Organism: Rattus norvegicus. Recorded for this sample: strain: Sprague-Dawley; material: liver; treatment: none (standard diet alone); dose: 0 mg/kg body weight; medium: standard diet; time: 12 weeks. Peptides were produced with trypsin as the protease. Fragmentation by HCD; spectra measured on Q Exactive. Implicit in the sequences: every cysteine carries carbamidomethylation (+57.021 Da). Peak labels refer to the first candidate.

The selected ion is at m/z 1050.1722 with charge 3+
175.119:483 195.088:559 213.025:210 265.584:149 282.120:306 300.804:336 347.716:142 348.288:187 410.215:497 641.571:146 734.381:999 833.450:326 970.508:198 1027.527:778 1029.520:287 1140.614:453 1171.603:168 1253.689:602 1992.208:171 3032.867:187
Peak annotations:
y1: 175.12
y6: 734.38
y7: 833.45
y8: 970.51
y9: 1027.53
y10: 1140.61
y11: 1253.69
b2: 195.09
b3: 282.12
b4: 410.22
Assignment: HGSKPM(+15.99)YTPEPDICHELLGHVPLFSDR
Match probability: 0.90
Other possibilities: none
Error: +1.3 ppm
Matched intensity: 72%
Bond coverage: 10 of 26
Protein match: Phenylalanine-4-hydroxylase (Pah, P04176)
Protein positions: 271-297